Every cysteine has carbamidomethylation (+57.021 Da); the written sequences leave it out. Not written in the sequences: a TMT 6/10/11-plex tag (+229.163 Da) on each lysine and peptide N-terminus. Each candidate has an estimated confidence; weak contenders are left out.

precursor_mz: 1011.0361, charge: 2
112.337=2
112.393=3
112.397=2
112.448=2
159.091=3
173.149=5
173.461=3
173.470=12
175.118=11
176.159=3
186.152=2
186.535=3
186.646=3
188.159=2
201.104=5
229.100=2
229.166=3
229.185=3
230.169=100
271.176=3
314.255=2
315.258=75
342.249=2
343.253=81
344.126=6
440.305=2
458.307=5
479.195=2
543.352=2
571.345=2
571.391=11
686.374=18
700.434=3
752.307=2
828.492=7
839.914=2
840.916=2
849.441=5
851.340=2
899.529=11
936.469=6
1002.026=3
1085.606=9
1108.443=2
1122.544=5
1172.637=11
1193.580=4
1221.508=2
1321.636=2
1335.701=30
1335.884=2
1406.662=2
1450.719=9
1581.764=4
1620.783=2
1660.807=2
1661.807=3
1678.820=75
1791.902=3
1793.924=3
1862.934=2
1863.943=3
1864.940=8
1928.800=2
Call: IPMDYSWAQELGLIR
Probability: 0.99
Alternatives: -
Mass error: -3.9 ppm; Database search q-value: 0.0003; Neutral mass: 2020.058 Da; Order taken from the database: none
Fragment ions:
- 159.091: imm. W
- 175.118: y1
- 201.104: int. PM-CO
- 229.100: int. PM
- 230.169: cleaved tag
- 271.176: y2-NH3
- 315.258: a1
- 343.253: b1
- 344.126: int. PMD
- 440.305: b2
- 458.307: y4
- 543.352: a3
- 571.345: b3
- 571.391: y5
- 686.374: b4
- 700.434: y6
- 828.492: y7
- 839.914: y14²⁺
- 849.441: b5
- 899.529: y8
- 936.469: b6
- 1002.026: parent-H2O²⁺
- 1085.606: y9
- 1122.544: b7
- 1172.637: y10
- 1193.580: b8
- 1321.636: b9
- 1335.701: y11
- 1450.719: y12
- 1581.764: y13
- 1620.783: b12
- 1660.807: y14-H2O
- 1661.807: y14-NH3
- 1678.820: y14

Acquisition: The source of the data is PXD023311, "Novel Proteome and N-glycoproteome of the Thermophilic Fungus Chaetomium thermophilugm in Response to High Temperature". The sample originates from Thermochaetoides thermophila. The sample: strain: CGMCC 3.17990; material: mycelium; medium: CCM medium; time: 3 days growth; temperature: 30, 50 and 55 °C mixed in one TMT set; fraction: 1. Proteins were digested with trypsin. Instrument: Q Exactive Plus, HCD.